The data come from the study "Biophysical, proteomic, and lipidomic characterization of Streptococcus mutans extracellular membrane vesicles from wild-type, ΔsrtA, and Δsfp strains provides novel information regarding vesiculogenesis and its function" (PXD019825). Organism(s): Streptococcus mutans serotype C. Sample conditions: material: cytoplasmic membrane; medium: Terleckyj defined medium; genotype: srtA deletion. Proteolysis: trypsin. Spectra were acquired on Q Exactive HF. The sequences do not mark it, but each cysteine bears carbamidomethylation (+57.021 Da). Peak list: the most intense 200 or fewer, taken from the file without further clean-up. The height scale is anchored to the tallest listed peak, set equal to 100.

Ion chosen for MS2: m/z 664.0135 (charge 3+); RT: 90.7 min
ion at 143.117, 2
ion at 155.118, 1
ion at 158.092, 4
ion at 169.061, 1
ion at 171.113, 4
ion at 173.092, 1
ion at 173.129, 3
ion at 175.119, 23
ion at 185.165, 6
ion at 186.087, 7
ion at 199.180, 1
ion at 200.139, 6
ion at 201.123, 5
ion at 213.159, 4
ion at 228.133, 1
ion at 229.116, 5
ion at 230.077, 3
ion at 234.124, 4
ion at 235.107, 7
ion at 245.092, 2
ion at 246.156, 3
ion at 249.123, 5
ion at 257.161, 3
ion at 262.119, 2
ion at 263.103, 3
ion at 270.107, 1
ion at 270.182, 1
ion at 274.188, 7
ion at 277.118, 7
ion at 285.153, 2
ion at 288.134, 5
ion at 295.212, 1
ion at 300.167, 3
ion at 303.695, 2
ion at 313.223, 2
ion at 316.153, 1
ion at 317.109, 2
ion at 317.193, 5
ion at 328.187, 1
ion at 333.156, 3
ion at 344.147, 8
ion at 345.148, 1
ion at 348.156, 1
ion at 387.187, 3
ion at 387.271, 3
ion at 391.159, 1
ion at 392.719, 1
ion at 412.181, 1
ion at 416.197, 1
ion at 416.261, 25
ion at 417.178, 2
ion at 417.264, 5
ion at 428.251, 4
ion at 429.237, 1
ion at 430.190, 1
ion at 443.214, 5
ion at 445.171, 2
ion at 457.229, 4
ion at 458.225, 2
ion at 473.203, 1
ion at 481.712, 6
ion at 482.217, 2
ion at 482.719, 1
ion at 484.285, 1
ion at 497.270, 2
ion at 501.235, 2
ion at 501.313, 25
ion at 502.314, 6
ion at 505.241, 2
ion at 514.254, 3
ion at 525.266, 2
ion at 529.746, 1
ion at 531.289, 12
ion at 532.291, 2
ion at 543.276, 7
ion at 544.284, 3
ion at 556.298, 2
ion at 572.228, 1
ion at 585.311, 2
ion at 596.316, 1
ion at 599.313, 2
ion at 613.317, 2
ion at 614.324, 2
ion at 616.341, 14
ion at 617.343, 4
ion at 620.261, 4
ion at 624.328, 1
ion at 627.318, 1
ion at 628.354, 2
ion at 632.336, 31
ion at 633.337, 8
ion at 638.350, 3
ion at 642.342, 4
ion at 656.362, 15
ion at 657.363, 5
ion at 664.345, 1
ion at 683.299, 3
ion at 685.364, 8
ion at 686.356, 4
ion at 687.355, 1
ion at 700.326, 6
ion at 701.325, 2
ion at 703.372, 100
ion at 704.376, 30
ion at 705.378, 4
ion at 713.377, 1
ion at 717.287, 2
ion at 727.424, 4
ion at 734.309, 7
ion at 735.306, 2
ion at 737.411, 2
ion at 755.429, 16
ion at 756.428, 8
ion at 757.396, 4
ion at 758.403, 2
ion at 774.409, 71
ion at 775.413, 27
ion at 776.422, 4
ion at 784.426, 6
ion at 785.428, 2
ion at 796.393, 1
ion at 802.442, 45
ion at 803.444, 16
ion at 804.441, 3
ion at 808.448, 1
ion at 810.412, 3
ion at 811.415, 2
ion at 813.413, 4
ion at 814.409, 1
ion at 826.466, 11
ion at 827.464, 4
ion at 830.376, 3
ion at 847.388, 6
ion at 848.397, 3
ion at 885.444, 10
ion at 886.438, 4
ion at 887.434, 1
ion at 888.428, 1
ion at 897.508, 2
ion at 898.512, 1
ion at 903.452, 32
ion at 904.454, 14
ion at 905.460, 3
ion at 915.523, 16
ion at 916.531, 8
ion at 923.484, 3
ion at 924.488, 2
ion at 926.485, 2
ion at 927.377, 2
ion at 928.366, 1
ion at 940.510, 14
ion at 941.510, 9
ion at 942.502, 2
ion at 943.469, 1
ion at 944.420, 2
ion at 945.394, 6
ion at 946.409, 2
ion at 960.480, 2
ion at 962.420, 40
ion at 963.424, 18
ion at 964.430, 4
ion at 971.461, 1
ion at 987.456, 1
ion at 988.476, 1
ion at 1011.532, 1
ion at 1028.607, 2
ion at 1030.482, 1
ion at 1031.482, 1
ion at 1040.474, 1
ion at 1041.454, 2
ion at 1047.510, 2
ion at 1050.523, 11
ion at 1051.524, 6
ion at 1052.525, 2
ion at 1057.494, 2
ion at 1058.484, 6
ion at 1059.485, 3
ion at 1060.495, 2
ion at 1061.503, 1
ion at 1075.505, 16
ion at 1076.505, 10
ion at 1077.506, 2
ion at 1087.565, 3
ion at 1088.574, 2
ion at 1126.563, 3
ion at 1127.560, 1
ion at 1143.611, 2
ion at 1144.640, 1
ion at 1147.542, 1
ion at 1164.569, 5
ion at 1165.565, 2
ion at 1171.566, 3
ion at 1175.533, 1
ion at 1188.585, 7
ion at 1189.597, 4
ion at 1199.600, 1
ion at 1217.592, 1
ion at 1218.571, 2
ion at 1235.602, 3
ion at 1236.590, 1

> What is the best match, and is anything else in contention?
AKIDDLVANFEASDNIVR - confident, 99%

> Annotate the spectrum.
y1 = 175.12, y2 = 274.19, y3 = 387.27, y4 = 501.31, y5 = 616.34, y6 = 703.37, y7 = 774.41, y8 = 903.45, y9 = 1050.52, y10 = 1164.57, y11 = 1235.60, b2 = 200.14, b3 = 313.22, b4 = 428.25, b5 = 543.28, b6 = 656.36, b7 = 755.43, b8 = 826.47, b9 = 940.51, y1-NH3 = 158.09, y2-NH3 = 257.16, y4-NH3 = 484.29, y5-NH3 = 599.31, y6-H2O = 685.36, y8-H2O = 885.44, y10-NH3 = 1147.54, y11-H2O = 1217.59, y11-NH3 = 1218.57, b3-H2O = 295.21, b5-H2O = 525.27, b6-H2O = 638.35, b9-NH3 = 923.48, b11-NH3 = 1199.60, int. VA-CO = 143.12, int. VA = 171.11, int. LV-CO = 185.17, int. AN = 186.09, int. LV = 213.16, int. NI = 228.13, int. DN = 230.08, int. NF-CO = 234.12, int. FE-CO = 249.12, int. NF = 262.12, int. FE = 277.12, int. VAN = 285.15, int. SDN = 317.11, int. DLV = 328.19, int. ANF = 333.16, int. IDD = 344.15, int. FEA = 348.16, int. NFE = 391.16, int. SDNI = 430.19, int. DDLV = 443.21, int. IDDL = 457.23, int. IDD isotope = 345.15, y4 isotope = 502.31, b5 isotope = 544.28, y5 isotope = 617.34, b6 isotope = 657.36, y6 isotope = 704.38, y6 2nd isotope = 705.38, b7 isotope = 756.43, y7 isotope = 775.41, y7 2nd isotope = 776.42, b8 isotope = 827.46, y8 isotope = 904.45, y8 2nd isotope = 905.46, b9-NH3 isotope = 924.49, b9 isotope = 941.51, y9 isotope = 1051.52, y9 2nd isotope = 1052.53, y10 isotope = 1165.57
Probably mixed in: DFKNDNLDILVATDVAAR, 3+, precursor 664.01. Ions: y2 = 246.16, b2 = 263.10, y3 = 317.19, y4 = 416.26, b4 = 505.24, y5 = 531.29, y6 = 632.34, b6 = 734.31, y8 = 802.44, b7 = 847.39, y9 = 915.52, b8 = 962.42, y10 = 1028.61, b9 = 1075.51, b10 = 1188.59